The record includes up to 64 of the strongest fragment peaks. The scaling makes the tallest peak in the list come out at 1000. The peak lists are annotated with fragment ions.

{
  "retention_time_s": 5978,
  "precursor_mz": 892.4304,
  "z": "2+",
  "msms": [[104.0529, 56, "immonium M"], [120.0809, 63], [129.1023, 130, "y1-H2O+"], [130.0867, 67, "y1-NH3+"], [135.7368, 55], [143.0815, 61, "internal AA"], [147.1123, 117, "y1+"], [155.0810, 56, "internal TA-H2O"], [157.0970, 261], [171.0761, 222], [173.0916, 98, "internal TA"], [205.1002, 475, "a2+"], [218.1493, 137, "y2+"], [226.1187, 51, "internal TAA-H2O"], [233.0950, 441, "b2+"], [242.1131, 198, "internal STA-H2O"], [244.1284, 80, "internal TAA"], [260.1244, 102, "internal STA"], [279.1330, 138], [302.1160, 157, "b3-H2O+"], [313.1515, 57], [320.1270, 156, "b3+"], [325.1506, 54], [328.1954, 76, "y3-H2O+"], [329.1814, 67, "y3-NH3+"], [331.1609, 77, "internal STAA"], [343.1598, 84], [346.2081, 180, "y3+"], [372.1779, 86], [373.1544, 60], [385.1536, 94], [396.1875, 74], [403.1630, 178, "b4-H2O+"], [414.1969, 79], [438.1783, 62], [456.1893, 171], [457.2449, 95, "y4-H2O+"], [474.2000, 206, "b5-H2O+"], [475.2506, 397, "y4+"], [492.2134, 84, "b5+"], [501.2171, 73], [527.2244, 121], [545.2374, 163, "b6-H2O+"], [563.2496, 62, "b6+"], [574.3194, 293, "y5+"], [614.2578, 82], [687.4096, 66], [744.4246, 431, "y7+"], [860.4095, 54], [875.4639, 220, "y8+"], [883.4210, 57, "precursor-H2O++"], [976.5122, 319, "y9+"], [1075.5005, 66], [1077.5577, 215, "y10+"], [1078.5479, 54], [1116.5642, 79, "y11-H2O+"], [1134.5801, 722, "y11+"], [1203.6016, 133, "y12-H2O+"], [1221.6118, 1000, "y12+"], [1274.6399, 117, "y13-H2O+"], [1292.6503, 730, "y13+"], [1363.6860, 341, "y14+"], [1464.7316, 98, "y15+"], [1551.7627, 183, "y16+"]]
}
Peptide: TMSTAASGTTMGLVEQAK - firm, 99%
Modified residues: none; Explained intensity: 81%; Cleavages seen: 15 of 17; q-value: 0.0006; Observed mass: 1782.846 Da; Residues the ladder does not order: T1-M2, G12-L13

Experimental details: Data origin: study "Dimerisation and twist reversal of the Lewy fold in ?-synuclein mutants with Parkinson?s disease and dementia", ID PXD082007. The sample derives from Homo sapiens. Sample conditions: material: brain; extract: sarkosyl-insoluble fraction; method: label-free LC-MS/MS, Q Exactive Plus. Digestion enzyme: trypsin. The technique used to fragment the peptides was HCD.